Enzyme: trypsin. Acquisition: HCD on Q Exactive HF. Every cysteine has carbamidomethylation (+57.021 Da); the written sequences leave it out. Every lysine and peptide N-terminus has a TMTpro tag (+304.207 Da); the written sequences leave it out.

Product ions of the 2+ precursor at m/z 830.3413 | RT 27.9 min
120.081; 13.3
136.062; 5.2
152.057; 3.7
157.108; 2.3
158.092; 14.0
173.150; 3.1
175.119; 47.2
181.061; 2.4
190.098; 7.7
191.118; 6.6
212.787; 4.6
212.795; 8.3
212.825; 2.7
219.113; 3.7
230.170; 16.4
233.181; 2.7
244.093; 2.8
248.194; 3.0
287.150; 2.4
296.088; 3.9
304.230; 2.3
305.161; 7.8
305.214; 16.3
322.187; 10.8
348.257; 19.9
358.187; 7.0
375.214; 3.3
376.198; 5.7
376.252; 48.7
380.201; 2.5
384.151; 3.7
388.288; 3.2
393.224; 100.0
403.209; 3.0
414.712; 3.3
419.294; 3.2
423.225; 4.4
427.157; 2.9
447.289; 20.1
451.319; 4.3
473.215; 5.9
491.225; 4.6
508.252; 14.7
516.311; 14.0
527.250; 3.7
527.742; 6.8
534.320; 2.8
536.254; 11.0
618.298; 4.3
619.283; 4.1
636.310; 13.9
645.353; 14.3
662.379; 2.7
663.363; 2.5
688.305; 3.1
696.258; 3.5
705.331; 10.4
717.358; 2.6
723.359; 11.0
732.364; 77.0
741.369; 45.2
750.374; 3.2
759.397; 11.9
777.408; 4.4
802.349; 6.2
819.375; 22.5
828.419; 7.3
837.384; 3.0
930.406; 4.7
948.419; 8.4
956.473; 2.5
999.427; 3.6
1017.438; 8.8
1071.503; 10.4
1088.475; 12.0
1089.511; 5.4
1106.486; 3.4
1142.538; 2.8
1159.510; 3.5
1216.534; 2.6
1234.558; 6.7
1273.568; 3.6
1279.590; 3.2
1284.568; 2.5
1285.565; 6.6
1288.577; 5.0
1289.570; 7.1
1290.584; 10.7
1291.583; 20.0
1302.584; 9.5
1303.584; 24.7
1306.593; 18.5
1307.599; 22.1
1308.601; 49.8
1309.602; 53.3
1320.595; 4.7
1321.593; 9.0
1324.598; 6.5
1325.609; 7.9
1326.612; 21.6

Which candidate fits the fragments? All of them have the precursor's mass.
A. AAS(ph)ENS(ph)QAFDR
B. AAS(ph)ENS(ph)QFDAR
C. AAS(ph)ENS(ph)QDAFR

AAS(ph)ENS(ph)QDAFR, choice C. Looking at matched b and y ions, we get 5 for A, 5 for B and 7 for C.

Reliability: confident
Fragment matches: 120.081 = Imm-F | 157.108 = y1-H2O | 158.092 = y1-NH3 | 175.119 = y1 | 305.161 = y2-NH3 | 305.214 = intact tag | 322.187 = y2 | 348.257 = a1 | 375.214 = y3-H2O | 376.198 = y3-NH3 | 376.252 = b1 | 393.224 = y3 | 419.294 = a2 | 447.289 = b2 | 491.225 = y4-NH3 | 508.252 = y4 | 516.311 = b3-H3PO4 | 618.298 = y5-H2O | 619.283 = y5-NH3 | 636.310 = y5 | 645.353 = b4-H3PO4 | 705.331 = y6-H3PO4 | 759.397 = b5-H3PO4 | 819.375 = y7-H3PO4 | 948.419 = y8-H3PO4